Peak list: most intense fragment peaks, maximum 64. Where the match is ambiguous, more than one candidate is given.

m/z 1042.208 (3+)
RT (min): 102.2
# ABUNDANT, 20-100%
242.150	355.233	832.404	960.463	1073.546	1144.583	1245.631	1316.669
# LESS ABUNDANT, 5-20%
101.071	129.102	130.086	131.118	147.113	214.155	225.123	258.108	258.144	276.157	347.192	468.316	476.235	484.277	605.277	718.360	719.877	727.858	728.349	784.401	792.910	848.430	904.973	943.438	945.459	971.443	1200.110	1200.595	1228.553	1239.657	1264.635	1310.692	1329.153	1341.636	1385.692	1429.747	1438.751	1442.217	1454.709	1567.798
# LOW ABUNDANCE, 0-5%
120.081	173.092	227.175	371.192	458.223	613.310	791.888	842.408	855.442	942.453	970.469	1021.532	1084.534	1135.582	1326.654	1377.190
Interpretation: IQLLEEELDRAQEQLATALQNLEEAEK [very high]
Modified residues: none; Elemental formula: C133H222N36O50; Monoisotopic mass: 3123.5936 Da; Explained intensity: 83%; Bonds covered: 24 of 26; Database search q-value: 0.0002; Source protein: Tropomyosin alpha-4 chain (Tpm4, Q6IRU2); Organism: Mus musculus
Interpreted peaks: 101.07 imm. Q, 129.10 y1-H2O, 130.09 y1-NH3, 147.11 y1, 173.09 int AT, 214.16 a2, 225.12 b2-NH3, 227.18 int LL, 242.15 b2, 258.11 int QE, 258.14 y2-H2O, 276.16 y2, 347.19 y3, 355.23 b3, 371.19 int EQL, 458.22 y4-H2O, 468.32 b4, 476.24 y4, 484.28 int QLLE, 605.28 y5, 718.36 y6, 719.88 b12++, 784.40 b13++, 832.40 y7, 848.43 b14++, 855.44 b7, 904.97 b15++, 942.45 y8-H2O, 943.44 y8-NH3, 960.46 y8, 1021.53 y18++, 1073.55 y9, 1135.58 y20++, 1144.58 y10, 1200.11 y21++, 1239.66 b10, 1245.63 y11, 1264.64 y22++, 1310.69 b11, 1316.67 y12, 1329.15 y23++, 1385.69 y24++, 1429.75 y13, 1438.75 b12, 1567.80 b13

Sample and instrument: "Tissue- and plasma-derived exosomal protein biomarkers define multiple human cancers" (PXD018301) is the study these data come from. The study's record names Homo sapiens and Mus musculus. Conditions of this sample: strain: 4T1 (breast cancer cell line); material: exosomes from cell culture supernatant; extract: sequential ultracentrifugation, tryptic digest. The protease used was trypsin. The peptide ions were fragmented by HCD.